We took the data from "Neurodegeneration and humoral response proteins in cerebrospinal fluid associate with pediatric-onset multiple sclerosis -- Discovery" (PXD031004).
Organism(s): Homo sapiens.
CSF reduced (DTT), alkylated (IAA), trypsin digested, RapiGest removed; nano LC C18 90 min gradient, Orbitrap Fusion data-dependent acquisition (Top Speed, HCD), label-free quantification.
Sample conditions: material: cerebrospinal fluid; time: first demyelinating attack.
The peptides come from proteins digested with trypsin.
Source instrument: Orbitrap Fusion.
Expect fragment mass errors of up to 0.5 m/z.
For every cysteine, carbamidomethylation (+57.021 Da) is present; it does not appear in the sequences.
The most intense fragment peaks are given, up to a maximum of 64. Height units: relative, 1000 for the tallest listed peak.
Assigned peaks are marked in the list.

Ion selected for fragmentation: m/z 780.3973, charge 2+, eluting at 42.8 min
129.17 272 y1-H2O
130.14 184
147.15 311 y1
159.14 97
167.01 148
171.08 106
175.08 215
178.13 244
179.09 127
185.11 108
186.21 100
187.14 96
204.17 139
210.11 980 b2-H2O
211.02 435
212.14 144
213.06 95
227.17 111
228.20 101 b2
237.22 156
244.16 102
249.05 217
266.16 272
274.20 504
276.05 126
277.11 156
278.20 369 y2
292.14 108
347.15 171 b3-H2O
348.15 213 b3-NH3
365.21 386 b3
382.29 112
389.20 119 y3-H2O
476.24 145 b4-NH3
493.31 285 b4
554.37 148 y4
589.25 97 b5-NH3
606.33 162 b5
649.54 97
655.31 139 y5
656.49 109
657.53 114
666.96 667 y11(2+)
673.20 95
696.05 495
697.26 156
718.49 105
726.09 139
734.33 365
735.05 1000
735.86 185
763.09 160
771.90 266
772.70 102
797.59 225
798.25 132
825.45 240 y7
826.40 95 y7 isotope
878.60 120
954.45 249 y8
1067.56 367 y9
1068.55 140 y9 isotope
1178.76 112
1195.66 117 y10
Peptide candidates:
* LNHQLEGLTFQ(deam)MK | 0.98
Mods: deamidation on Q11; Chemical formula: C69H110N18O21S; Precursor mass error: -0.8 ppm; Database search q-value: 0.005; Species: Homo sapiens; Measured neutral mass: 1558.780 Da; Residues whose order the peaks leave open: L1-N2, G7-L8, F10-Q11